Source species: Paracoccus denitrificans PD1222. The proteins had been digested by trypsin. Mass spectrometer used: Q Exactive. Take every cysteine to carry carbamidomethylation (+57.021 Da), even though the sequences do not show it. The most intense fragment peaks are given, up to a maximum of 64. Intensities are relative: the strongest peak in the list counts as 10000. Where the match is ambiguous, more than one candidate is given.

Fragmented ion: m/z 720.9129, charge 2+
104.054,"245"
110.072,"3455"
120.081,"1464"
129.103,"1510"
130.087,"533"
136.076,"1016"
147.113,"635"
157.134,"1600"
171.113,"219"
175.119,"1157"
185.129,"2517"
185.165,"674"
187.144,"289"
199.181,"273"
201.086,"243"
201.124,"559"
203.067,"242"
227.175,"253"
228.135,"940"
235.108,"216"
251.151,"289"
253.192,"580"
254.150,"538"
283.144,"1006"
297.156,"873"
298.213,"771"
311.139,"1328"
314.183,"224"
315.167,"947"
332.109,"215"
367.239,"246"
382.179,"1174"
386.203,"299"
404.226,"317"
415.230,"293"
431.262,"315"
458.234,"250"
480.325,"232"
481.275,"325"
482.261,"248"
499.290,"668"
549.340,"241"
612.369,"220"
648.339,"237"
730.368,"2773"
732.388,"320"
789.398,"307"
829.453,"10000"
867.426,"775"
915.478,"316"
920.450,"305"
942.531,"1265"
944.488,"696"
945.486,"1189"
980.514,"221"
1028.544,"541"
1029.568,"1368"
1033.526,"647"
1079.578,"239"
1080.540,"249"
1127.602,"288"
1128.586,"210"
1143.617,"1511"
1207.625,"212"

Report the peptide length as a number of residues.
Length: 14 residues.

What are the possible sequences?
#1 ALLNSLPSQISAAR	0.99

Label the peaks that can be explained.
a2 at 157.134, y1 at 175.119, b2 at 185.129, LL-CO internal at 199.181, SL internal at 201.124, LL internal at 227.175, LN internal at 228.135, LNS-H2O internal at 297.156, b3 at 298.213, LNS internal at 315.167, y4 at 404.226, y8²⁺ at 415.230, b5-H2O at 481.275, b5-NH3 at 482.261, b5 at 499.290, b6 at 612.369, y8 at 829.453, y9 at 942.531, y10 at 1029.568, y11 at 1143.617

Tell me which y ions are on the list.
y1, y4, y8, y9, y10 and y11.